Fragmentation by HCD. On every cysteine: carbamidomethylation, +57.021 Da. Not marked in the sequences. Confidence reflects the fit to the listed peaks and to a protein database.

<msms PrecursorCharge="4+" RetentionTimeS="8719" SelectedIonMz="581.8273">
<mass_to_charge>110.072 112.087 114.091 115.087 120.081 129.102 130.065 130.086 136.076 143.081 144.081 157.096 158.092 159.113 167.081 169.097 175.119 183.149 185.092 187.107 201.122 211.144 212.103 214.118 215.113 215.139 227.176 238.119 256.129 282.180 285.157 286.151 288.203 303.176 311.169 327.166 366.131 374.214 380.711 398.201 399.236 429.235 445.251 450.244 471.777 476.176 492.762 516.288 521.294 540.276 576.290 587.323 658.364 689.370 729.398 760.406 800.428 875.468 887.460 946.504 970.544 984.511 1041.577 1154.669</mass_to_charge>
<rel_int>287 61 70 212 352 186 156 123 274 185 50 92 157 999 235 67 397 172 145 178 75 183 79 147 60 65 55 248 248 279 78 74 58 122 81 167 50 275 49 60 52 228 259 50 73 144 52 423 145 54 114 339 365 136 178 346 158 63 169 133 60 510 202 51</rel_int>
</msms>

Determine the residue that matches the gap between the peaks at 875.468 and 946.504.
They sit 71.036 apart, and that matches alanine (A) (residue mass 71.037).

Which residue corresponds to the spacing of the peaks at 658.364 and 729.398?
Peak-to-peak difference 71.034; matches alanine (A), residue mass 71.037.

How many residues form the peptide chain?
26 residues.

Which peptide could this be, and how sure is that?
SVPNVHGALAPLAIPSAAAAAAAAGR (confident, 99%)

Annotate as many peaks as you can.
110.072 immonium H; 112.087 immonium R-NH3; 115.087 internal-AA-CO; 143.081 internal-AA; 157.096 internal-PS-CO; 158.092 y1-NH3; 159.113 a2; 167.081 internal-PS-H2O; 169.097 b2-H2O; 175.119 y1; 183.149 internal-PL-CO; 185.092 internal-PS; 187.107 b2; 211.144 internal-PL; 212.103 internal-PN; 214.118 internal-NV; 215.113 y2-NH3; 238.119 internal-PSA-H2O; 256.129 internal-PSA; 282.180 internal-LAP; 285.157 internal-AAAA; 286.151 y3-NH3; 303.176 y3; 311.169 internal-VPN; 327.166 internal-PSAA; 374.214 y4; 398.201 b4; 429.235 b9-H2O(2+); 445.251 y5; 492.762 y12(2+); 516.288 y6; 576.290 internal-PNVHGA; 587.323 y7; 658.364 y8; 729.398 y9; 800.428 y10; 875.468 b9; 887.460 y11; 946.504 b10; 984.511 y12